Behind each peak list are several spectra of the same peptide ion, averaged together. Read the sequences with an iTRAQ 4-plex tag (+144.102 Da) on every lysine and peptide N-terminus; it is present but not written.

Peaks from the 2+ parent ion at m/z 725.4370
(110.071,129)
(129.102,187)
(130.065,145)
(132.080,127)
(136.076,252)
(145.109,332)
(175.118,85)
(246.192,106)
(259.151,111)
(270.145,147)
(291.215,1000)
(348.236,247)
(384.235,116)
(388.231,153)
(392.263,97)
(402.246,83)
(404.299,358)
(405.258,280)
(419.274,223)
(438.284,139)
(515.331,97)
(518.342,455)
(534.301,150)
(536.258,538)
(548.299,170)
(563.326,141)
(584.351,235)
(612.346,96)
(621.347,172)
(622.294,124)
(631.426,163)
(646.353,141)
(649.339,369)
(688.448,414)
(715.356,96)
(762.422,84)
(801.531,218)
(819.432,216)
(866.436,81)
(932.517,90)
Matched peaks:
y1 291.215
y2 405.258
y3 518.342
y4 631.426
y5 688.448
y6 801.531
b1 259.151
b3 536.258
b4 649.339
b5 762.422
y2-NH3 388.231
a4 621.347
immonium Y 136.076
cleaved tag 145.109
Best match: NYNLLGILNK
Probability correct: 99%
Elemental formula: C61[13C]6H112N16[15N]2O17; Calculated mass: 1448.8595 Da; Backbone bonds with an ion: 8 of 9

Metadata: Species sampled: Plasmodium falciparum. For these spectra the fragmentation method was HCD.